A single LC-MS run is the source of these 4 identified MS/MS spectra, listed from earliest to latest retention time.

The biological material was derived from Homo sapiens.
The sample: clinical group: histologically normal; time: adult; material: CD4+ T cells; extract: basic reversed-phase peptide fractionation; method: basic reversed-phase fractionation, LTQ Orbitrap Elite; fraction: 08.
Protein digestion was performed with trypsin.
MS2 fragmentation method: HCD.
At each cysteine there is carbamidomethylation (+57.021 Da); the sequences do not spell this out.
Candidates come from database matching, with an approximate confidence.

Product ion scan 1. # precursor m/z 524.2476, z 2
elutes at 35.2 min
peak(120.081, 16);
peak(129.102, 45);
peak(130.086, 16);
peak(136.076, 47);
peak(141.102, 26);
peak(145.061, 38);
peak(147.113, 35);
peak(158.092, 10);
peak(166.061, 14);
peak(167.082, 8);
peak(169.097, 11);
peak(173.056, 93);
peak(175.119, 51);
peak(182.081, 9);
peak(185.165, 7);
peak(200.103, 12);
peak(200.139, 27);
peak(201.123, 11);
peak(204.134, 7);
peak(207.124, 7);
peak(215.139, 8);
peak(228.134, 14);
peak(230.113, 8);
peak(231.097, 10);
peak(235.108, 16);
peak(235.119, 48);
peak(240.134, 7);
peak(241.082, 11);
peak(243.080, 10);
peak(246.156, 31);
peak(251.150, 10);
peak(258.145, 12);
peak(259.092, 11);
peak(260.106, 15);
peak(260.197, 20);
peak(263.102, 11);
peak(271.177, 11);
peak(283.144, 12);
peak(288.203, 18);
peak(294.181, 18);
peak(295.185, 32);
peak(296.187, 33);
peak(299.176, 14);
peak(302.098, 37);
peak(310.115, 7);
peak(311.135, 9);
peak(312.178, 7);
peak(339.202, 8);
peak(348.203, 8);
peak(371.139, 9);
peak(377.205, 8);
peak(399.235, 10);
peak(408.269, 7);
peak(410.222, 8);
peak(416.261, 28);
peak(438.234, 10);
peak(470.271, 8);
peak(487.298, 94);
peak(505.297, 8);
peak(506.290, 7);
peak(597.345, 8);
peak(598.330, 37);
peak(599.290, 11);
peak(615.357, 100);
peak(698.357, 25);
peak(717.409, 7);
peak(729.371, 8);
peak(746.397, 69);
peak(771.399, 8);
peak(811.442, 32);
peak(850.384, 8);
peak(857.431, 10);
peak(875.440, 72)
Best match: (+43.01)-EEMQAQLR
Est. probability: 99%
Competing matches: none
Formula: C41H70N14O16S; Species: Homo sapiens
Interpreted peaks: a(1) (145.061), y(1)-NH3 (158.092), b(1) (173.056), y(1) (175.119), int. QA (200.103), int. MQ (260.106), y(2)-NH3 (271.177), y(2) (288.203), b(2) (302.098), y(3)-NH3 (399.235), y(3) (416.261), y(4)-NH3 (470.271), y(4) (487.298), y(5)-NH3 (598.330), y(5) (615.357), y(6)-NH3 (729.371), y(6) (746.397), y(7)-H2O (857.431), y(7) (875.440)

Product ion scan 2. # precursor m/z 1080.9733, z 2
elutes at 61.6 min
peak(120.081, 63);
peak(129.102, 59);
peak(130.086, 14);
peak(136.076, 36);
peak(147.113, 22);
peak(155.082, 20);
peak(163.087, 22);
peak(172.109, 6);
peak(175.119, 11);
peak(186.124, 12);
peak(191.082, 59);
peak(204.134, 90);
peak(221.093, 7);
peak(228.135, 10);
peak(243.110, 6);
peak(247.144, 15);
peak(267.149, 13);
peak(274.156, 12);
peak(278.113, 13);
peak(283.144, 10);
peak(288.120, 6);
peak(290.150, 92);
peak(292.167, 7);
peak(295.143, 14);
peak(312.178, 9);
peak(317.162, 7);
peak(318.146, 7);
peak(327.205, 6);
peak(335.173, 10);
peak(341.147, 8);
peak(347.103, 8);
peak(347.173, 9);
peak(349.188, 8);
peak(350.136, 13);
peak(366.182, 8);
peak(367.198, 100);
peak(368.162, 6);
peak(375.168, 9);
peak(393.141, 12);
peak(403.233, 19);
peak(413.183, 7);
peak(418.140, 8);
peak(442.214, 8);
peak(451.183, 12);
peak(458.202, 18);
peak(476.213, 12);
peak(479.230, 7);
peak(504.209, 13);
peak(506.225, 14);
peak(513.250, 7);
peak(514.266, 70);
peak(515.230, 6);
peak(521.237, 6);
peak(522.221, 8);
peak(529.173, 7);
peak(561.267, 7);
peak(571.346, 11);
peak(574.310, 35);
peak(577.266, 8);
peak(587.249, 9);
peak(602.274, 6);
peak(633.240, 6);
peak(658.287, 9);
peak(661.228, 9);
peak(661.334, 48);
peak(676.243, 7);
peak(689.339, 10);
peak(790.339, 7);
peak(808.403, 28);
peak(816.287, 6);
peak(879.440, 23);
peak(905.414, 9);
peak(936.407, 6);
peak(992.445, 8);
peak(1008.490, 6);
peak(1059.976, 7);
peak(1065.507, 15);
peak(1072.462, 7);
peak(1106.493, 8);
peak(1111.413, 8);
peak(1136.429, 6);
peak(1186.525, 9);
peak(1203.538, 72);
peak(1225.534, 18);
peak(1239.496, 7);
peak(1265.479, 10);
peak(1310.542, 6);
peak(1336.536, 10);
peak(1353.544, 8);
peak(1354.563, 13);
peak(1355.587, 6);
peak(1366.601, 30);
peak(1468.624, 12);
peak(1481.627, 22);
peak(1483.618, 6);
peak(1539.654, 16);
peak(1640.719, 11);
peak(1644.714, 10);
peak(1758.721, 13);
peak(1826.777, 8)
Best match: (+43.01)-KYGETANECGEAFFFYGK
Est. probability: 99%
Competing matches: none
Formula: C98H133N23O31S; Species: Homo sapiens
Interpreted peaks: immonium F (120.081), y(1)-H2O (129.102), y(1)-NH3 (130.086), immonium Y (136.076), y(1) (147.113), b(1) (172.109), y(2)-H2O (186.124), y(2) (204.134), int. YG (221.093), int. FF-CO (267.149), int. GET (288.120), int. FF (295.143), b(2)-H2O (317.162), b(2)-NH3 (318.146), b(2) (335.173), int. ECG (347.103), y(3)-H2O (349.188), int. YGE (350.136), int. AFF (366.182), y(3) (367.198), int. FYG (368.162), b(3)-NH3 (375.168), int. CGEA (418.140), int. FFF (442.214), int. YGET (451.183), b(4)-NH3 (504.209), int. AFFF (513.250), y(4) (514.266), int. FFYG (515.230), b(4) (521.237), b(11)-NH3++ (633.240), y(5) (661.334), b(7)-NH3 (790.339), y(6) (808.403), y(7) (879.440), b(8) (936.407), y(8) (1008.490), y(9) (1065.507), parent-NH3++ (1072.462), b(10)-NH3 (1136.429), y(10) (1225.534), b(11)-NH3 (1265.479), b(12) (1353.544), y(11) (1354.563), y(12) (1468.624), y(13) (1539.654), y(14) (1640.719), y(16) (1826.777)

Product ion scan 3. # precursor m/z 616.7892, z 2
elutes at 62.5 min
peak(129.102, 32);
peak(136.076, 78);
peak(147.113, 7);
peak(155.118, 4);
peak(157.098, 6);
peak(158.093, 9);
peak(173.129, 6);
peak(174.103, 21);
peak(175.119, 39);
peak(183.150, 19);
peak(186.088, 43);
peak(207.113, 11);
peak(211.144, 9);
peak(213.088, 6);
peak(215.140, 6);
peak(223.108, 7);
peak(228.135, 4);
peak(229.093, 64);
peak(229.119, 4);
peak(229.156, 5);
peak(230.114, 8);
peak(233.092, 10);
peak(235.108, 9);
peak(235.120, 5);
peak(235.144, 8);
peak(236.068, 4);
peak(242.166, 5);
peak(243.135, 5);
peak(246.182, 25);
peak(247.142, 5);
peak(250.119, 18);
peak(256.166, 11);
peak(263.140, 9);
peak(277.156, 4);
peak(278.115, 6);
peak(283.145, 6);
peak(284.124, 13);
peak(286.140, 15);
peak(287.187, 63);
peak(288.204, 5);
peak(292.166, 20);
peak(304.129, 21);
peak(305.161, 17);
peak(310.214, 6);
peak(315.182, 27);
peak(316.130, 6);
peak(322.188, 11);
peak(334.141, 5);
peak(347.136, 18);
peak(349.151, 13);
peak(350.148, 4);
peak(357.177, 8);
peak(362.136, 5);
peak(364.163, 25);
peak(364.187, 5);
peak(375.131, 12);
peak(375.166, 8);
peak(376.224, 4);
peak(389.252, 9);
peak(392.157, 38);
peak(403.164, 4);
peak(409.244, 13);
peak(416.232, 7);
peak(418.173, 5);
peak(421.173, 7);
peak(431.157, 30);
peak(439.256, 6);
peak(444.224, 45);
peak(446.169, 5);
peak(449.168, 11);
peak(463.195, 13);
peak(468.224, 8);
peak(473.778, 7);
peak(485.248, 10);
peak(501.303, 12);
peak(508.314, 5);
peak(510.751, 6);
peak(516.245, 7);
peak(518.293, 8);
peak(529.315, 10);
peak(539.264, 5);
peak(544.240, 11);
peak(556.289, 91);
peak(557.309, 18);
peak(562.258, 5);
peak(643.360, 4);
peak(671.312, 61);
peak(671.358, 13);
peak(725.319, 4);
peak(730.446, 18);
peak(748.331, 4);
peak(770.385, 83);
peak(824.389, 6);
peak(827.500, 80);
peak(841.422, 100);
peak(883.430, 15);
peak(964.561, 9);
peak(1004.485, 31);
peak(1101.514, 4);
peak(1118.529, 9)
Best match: (+43.01)-ANYAVDAYFR
Est. probability: 99%
Competing matches: none
Formula: C56H77N15O17
Interpreted peaks: immonium Y (136.076), y(1)-NH3 (158.093), y(1) (175.119), int. YA-CO (207.113), b(2) (229.093), int. YA (235.108), int. NY-CO (250.119), int. NY (278.115), int. AVD (286.140), y(2)-NH3 (305.161), y(2) (322.188), int. NYA (349.151), int. AVDA (357.177), a(3) (364.163), b(3)-NH3 (375.131), b(3) (392.157), b(4)-NH3 (446.169), b(4) (463.195), y(3)-NH3 (468.224), y(3) (485.248), y(4)-NH3 (539.264), y(4) (556.289), b(5) (562.258), y(5) (671.312), b(7) (748.331), y(6) (770.385), y(7)-NH3 (824.389), y(7) (841.422), y(8) (1004.485), y(9) (1118.529)

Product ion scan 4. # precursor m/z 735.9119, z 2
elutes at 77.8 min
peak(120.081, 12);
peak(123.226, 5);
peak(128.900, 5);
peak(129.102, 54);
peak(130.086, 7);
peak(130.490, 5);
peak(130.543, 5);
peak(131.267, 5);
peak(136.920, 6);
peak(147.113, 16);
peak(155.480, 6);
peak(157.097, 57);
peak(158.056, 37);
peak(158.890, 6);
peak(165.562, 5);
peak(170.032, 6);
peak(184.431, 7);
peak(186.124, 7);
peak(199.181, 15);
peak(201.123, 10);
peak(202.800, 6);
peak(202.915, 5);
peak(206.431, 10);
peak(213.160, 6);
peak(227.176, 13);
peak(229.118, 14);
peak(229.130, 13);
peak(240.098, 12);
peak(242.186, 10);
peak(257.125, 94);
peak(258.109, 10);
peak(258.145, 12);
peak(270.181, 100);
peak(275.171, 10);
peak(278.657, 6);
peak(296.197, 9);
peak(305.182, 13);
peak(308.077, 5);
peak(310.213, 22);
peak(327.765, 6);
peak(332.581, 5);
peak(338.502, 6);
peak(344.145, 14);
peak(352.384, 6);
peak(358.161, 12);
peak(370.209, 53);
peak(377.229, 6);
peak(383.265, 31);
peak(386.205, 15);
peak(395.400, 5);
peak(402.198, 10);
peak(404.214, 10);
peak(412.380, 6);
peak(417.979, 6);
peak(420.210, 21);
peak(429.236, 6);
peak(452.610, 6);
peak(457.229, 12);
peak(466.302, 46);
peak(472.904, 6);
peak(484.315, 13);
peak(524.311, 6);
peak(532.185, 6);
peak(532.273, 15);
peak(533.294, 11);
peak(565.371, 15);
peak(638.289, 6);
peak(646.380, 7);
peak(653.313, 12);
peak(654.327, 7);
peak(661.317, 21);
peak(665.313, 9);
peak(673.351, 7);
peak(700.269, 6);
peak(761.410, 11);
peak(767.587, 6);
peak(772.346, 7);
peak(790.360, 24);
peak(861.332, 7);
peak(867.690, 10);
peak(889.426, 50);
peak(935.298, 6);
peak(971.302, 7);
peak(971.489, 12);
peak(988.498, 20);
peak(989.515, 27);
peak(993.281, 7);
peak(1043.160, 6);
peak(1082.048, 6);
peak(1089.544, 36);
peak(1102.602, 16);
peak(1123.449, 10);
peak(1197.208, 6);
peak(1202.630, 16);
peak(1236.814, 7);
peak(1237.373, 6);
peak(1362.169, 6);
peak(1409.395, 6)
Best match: (+42.01)-IIITVVEEQEQK
Est. probability: 90%
Competing matches: none
Formula: C65H111N15O23; Species: Homo sapiens
Interpreted peaks: y(1)-H2O (129.102), y(1)-NH3 (130.086), y(1) (147.113), y(2)-NH3 (258.145), y(2) (275.171), y(3)-H2O (386.205), y(3) (404.214), y(4) (532.273), y(5) (661.317), y(6)-H2O (772.346), y(6) (790.360), y(7) (889.426), y(8) (988.498), y(9) (1089.544), y(10) (1202.630)